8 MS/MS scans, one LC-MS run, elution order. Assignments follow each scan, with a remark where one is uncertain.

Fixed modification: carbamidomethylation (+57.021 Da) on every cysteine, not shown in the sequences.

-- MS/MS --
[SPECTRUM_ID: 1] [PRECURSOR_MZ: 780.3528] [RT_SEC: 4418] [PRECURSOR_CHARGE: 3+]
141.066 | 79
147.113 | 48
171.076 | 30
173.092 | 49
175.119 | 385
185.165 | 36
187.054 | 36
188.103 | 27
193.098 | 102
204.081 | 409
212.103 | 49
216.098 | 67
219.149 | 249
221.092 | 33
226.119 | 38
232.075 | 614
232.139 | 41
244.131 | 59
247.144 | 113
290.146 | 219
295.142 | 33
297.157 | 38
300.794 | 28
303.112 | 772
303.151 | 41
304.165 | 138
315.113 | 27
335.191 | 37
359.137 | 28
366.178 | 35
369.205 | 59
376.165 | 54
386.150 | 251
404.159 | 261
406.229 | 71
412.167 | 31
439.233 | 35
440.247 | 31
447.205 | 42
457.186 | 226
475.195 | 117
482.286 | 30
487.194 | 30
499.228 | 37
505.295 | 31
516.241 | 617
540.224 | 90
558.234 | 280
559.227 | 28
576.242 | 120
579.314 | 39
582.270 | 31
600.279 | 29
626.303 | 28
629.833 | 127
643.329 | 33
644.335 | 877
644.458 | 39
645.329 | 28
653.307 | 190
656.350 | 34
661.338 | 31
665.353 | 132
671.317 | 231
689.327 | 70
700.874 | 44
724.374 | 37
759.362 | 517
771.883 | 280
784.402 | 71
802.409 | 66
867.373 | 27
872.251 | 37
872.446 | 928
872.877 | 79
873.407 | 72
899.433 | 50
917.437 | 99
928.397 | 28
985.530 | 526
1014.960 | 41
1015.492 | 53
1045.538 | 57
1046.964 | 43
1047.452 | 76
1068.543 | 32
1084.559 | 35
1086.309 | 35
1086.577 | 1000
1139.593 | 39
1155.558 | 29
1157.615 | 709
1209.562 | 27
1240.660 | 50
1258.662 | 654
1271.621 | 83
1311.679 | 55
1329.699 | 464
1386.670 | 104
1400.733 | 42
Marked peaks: 147.11 (y1 +K), 335.19 (y3 +ST), 406.23 (y4 +A), 505.30 (y5 +V), 872.88 (y15++), 1046.96 (y18++ +GYQ), 247.14 (b2 +VF), 304.17 (b3 +G), 928.40 (b8), 1014.96 (y18-CH4SO++), 219.15 (a2)
Candidate: VFGYQSMDEDHQM[+15.9949]LHVASTK, moderate; or VFGYQSM[+15.9949]DEDHQMLHVASTK, very weak

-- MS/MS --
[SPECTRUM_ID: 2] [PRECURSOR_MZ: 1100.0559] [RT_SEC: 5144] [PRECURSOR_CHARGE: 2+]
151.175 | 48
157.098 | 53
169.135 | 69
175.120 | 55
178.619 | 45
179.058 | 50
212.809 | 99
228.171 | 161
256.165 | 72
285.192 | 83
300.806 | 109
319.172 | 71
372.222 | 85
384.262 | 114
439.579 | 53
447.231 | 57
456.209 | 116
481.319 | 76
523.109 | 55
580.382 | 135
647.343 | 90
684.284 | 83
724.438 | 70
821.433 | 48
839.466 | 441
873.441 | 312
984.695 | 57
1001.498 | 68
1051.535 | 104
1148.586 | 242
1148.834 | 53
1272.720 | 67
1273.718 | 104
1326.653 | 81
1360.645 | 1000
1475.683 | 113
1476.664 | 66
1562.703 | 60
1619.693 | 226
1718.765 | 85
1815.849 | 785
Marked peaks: 175.12 (y1 +R), 319.17 (y3 +GS), 447.23 (y5 +GA), 647.34 (y7 +LS), 873.44 (y9 +PE), 1001.50 (y10 +Q), 1148.59 (y11 +F), 1360.65 (y13 +PD), 1475.68 (y14 +D), 1562.70 (y15 +S), 1718.77 (y17 +VG), 1815.85 (y18 +P), 157.10 (b2 +VG), 256.17 (b3 +V), 384.26 (b4 +K), 481.32 (b5 +P), 580.38 (b6 +V), 724.44 (b8 +GS), 839.47 (b9 +D), 1051.54 (b11 +PD), 1326.65 (b13 +FQ), 228.17 (a3), 285.19 (int. GVK), 456.21 (int. PVGSD)
Candidate: VGVKPVGSDPDFQPELSGAGSR, very strong

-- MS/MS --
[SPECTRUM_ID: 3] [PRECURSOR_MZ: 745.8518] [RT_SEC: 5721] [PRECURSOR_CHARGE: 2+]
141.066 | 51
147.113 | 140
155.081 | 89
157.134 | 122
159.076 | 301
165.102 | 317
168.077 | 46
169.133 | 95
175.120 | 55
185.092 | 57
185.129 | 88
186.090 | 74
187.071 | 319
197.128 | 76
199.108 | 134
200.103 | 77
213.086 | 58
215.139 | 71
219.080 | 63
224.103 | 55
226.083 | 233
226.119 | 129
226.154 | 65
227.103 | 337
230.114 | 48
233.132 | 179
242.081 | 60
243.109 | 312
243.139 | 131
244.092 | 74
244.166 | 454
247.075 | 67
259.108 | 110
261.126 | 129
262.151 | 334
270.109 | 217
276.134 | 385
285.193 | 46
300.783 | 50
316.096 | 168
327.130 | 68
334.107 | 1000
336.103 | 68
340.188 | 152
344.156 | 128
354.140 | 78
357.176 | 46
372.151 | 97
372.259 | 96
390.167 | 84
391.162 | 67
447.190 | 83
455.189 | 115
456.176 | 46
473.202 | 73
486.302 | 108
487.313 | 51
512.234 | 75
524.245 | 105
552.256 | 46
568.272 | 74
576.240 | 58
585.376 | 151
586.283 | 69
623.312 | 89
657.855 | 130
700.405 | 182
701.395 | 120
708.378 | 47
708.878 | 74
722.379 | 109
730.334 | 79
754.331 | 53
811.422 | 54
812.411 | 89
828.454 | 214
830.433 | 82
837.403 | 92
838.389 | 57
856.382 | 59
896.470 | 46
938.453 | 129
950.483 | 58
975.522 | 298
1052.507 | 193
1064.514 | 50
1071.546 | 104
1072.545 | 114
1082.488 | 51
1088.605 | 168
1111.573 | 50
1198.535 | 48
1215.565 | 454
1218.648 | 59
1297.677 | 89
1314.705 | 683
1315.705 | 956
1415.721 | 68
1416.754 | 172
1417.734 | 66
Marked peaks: 175.12 (y1 +R), 262.15 (y2 +S), 524.25 (y4 +FD), 623.31 (y5 +V), 722.38 (y6 +V), 837.40 (y7 +D), 938.45 (y8 +T), 1052.51 (y9 +N), 1215.57 (y10 +Y), 276.13 (b2 +FQ), 1198.54 (y10-NH3), 259.11 (b2-NH3)
Candidate: FQYNTDVVFDSR, strong
Apparently also in the isolation window: DAM[+15.9949]LENQTPELFQDVNKPK, 3+, precursor 745.03. Ions: 147.11 (y1), 187.07 (b2), 244.17 (y2), 334.11 (b3), 372.26 (y3), 447.19 (b4), 486.30 (y4), 828.45 (y7), 975.52 (y8), 1088.61 (y9), 1314.71 (y11)

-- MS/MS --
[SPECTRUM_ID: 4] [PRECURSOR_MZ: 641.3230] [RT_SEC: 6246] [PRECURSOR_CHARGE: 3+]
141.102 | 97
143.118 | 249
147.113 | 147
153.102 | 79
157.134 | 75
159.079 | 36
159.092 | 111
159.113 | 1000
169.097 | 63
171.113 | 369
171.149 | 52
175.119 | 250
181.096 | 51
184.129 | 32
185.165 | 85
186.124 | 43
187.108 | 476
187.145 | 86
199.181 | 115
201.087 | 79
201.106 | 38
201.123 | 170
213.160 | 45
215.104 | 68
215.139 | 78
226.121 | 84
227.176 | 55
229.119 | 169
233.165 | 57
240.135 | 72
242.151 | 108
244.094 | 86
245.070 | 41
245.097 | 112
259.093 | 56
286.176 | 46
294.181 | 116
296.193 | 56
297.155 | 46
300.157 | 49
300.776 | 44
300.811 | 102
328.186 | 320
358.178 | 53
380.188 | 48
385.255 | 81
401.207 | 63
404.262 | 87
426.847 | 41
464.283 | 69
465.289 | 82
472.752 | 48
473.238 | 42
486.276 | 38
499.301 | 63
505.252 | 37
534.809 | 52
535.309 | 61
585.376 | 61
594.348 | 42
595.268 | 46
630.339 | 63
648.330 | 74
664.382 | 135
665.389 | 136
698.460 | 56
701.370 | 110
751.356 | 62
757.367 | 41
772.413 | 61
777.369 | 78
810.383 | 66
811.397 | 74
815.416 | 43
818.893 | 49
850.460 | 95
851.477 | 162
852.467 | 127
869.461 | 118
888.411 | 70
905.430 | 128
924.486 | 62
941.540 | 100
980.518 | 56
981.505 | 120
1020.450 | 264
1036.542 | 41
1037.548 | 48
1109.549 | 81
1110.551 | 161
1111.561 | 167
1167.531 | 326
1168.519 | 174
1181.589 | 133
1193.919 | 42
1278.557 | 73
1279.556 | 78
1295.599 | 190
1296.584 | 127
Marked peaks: 175.12 (y1 +R), 404.26 (y3 +TK), 648.33 (y5 +ED), 777.37 (y6 +E), 905.43 (y7 +Q), 1020.45 (y8 +D), 1167.53 (y9 +F), 1295.60 (y10 +Q), 818.89 (y13++ +DLI), 187.11 (b2 +SV), 286.18 (b3 +V), 401.21 (b4 +D), 380.19 (y6-H2O++), 888.41 (y7-NH3), 1278.56 (y10-NH3), 810.38 (y13-NH3++), 169.10 (b2-H2O), 159.11 (a2), 328.19 (int. VDL), 1279.56 (y10-NH3 iso1)
Candidate: SVVDLIQFDQEEDTKR, very strong

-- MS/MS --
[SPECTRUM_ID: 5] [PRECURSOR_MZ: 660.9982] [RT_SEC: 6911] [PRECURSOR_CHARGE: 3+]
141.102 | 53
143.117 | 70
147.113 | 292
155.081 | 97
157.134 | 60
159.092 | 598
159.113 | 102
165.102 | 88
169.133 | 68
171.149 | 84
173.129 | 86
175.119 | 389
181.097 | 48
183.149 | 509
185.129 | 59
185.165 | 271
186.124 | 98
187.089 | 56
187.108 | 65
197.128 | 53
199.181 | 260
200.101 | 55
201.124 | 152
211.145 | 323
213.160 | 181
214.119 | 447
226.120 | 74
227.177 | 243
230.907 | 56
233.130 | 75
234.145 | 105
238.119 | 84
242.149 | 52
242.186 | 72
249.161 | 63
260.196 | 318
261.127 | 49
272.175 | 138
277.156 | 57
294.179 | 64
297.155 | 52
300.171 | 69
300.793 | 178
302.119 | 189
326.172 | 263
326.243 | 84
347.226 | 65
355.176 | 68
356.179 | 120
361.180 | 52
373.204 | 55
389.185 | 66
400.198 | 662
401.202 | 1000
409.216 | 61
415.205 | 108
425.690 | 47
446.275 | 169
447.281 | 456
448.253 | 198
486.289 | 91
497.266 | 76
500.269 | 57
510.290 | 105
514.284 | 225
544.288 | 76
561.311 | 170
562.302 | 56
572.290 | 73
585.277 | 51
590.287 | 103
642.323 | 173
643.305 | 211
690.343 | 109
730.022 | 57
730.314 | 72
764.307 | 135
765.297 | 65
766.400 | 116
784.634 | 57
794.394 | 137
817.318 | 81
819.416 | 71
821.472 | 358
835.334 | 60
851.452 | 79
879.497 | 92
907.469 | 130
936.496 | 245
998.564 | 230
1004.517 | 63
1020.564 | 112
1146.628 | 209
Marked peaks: 147.11 (y1 +K), 234.15 (y2 +S), 347.23 (y3 +L), 510.29 (y4 +Y), 821.47 (y7 +PTI), 936.50 (y8 +D), 1146.63 (y10 +PI), 261.13 (b2 +M[+15.9949]L), 389.19 (b3 +Q), 764.31 (b7), 835.33 (b8 +A), 197.13 (b2-CH4SO), 817.32 (b8-H2O), 233.13 (a2)
Candidate: M[+15.9949]LQGTCGAPIDPTIYLSK, strong

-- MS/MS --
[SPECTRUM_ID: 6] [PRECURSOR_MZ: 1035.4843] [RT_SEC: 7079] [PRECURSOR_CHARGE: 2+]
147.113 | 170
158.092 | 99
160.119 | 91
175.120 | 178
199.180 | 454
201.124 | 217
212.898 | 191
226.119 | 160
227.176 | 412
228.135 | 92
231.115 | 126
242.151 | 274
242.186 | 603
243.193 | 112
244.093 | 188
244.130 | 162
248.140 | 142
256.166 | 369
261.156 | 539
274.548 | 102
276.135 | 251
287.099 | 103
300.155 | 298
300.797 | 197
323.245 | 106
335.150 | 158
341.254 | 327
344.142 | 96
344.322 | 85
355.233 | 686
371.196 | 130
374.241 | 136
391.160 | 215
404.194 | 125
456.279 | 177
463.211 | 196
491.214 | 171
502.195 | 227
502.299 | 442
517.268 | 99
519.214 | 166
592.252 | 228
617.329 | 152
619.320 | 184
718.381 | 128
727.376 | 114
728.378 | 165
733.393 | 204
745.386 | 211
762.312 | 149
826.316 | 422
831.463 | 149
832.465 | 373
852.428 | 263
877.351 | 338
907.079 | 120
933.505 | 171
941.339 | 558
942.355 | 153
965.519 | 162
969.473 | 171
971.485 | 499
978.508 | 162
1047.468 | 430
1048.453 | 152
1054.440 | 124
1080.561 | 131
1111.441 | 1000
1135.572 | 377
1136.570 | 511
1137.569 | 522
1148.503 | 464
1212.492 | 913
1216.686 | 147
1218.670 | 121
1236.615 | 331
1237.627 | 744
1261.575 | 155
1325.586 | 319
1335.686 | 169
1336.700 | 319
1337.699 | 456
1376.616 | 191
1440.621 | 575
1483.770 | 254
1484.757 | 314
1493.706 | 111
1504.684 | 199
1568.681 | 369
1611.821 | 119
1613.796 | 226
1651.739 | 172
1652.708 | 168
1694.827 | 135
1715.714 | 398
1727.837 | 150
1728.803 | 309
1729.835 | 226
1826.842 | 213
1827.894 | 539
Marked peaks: 175.12 (y1 +R), 335.15 (y2 +C), 463.21 (y3 +Q), 592.25 (y4 +E), 826.32 (y6 +SM[+15.9949]), 941.34 (y7 +D), 1054.44 (y8 +I), 1111.44 (y9 +G), 1212.49 (y10 +T), 1325.59 (y11 +L), 1440.62 (y12 +D), 1568.68 (y13 +Q), 1715.71 (y14 +F), 227.18 (b2 +LL), 355.23 (b3 +Q), 502.30 (b4 +F), 745.39 (b6 +QD), 158.09 (y1-NH3), 877.35 (y7-CH4SO), 519.21 (y8-NH3++), 1148.50 (y10-CH4SO), 1376.62 (y12-CH4SO), 1651.74 (y14-CH4SO), 727.38 (b6-H2O), 199.18 (a2), 391.16 (int. FQD), 404.19 (int. QFQ)
Candidate: LLQFQDLTGIDSM[+15.9949]EQCR, very strong
Apparently also in the isolation window: IKVDEFVTGNLSFDQINK, 2+, precursor 1034.04. Ions: 147.11 (y1), 242.19 (b2), 261.16 (y2), 341.25 (b3), 374.24 (y3), 456.28 (b4), 617.33 (y5), 831.46 (b7), 1135.57 (y10), 1236.62 (y11), 1335.69 (y12)

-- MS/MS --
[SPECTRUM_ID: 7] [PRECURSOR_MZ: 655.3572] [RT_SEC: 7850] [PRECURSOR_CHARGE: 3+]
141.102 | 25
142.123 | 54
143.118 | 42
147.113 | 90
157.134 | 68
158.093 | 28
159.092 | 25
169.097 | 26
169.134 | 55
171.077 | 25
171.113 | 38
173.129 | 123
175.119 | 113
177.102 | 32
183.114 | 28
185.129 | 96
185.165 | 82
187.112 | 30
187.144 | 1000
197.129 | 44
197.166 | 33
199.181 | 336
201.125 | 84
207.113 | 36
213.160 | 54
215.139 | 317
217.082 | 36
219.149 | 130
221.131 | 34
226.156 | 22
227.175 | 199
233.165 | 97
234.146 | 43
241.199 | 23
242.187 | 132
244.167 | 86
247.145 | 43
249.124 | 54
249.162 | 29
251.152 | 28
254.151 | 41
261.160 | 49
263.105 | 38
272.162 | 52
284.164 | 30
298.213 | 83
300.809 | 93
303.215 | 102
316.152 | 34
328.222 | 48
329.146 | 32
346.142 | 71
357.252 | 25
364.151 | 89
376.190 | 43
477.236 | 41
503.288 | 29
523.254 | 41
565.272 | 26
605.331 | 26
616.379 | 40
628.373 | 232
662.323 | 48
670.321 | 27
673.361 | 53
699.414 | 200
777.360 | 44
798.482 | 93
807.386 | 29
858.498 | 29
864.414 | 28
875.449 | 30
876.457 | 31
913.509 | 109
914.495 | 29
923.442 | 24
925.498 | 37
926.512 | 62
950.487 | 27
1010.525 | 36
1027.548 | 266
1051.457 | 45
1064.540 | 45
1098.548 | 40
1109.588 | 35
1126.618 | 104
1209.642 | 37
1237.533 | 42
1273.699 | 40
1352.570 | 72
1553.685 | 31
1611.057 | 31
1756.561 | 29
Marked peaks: 175.12 (y1 +R), 303.22 (y2 +K), 628.37 (y5 +PVE), 699.41 (y6 +A), 798.48 (y7 +V), 913.51 (y8 +D), 1027.55 (y9 +N), 1126.62 (y10 +V), 1273.70 (y11 +F), 875.45 (y15++), 215.14 (b2 +TI), 328.22 (b3 +L), 158.09 (y1-NH3), 1010.53 (y9-NH3), 1109.59 (y10-NH3), 197.13 (b2-H2O), 673.36 (b6-H2O), 187.14 (a2), 141.10 (int. AP-CO), 143.12 (int. VA-CO), 169.10 (int. AP), 171.11 (int. VA), 199.18 (int. IL-CO), 217.08 (int. DT), 219.15 (int. FV-CO), 227.18 (int. IL), 233.17 (int. LF-CO), 247.15 (int. FV), 249.12 (int. TF), 261.16 (int. LF), 329.15 (int. VND), 346.14 (int. FDT-H2O), 364.15 (int. FDT), 376.19 (int. LFD), 477.24 (int. LFDT)
Candidate: TILFDTFVNDVAPVEKR, very strong

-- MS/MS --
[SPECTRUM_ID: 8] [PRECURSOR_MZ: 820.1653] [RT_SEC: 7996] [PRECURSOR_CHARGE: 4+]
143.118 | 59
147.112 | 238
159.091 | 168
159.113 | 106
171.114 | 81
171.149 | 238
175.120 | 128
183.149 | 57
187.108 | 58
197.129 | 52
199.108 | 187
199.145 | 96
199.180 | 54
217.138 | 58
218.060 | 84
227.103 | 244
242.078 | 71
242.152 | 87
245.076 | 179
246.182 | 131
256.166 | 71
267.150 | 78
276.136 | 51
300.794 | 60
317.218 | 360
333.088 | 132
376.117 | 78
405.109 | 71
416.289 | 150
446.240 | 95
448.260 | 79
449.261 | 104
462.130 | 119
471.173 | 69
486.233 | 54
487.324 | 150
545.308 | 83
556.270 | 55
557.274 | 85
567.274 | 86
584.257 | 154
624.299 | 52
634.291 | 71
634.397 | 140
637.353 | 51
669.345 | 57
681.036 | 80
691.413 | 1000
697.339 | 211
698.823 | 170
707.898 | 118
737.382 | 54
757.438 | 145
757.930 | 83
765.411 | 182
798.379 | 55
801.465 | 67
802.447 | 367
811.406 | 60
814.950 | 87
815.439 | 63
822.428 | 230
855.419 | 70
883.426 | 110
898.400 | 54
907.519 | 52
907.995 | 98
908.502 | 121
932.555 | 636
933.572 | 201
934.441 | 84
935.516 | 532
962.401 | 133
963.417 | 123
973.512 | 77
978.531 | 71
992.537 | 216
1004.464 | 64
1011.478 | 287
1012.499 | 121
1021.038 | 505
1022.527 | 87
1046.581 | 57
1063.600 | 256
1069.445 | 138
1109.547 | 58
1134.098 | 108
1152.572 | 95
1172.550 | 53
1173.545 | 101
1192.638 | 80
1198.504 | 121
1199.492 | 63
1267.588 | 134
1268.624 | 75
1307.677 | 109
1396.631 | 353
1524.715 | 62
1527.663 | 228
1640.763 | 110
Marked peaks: 175.12 (y1 +R), 707.90 (y12++), 757.44 (y13++ +V), 814.95 (y14++ +D), 908.00 (y16++ +SV), 1021.04 (y18++ +PE), 681.04 (y18+++), 1134.10 (y20++ +PE), 584.26 (b5), 697.34 (b6 +I), 883.43 (b7 +W), 1011.48 (b8 +Q), 183.15 (a2), 669.35 (a6), 159.09 (W immonium), 908.50 (y16++ iso1)
Candidate: IPEDEIWQPEPESVDVPARPITNTFLER, strong
Apparently also in the isolation window: VVGIHMQGIGCDEMLQGFAVAVK, 3+, precursor 820.41. Ions: 147.11 (y1), 199.15 (b2), 246.18 (y2), 256.17 (b3), 317.22 (y3), 416.29 (y4), 487.32 (y5), 634.40 (y6), 637.35 (b6), 691.41 (y7), 765.41 (b7), 822.43 (b8), 932.56 (y9), 935.52 (b9), 992.54 (b10), 1063.60 (y10), 1152.57 (b11), 1192.64 (y11), 1307.68 (y12), 1640.76 (b15)

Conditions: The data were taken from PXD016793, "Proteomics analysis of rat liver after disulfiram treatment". Material from Rattus norvegicus was analysed. Recorded for this sample: strain: Sprague-Dawley; material: liver; treatment: disulfiram; dose: 100 mg/kg body weight; medium: standard diet; time: 12 weeks. Peptides were generated by digestion with trypsin. These are HCD spectra acquired on Q Exactive.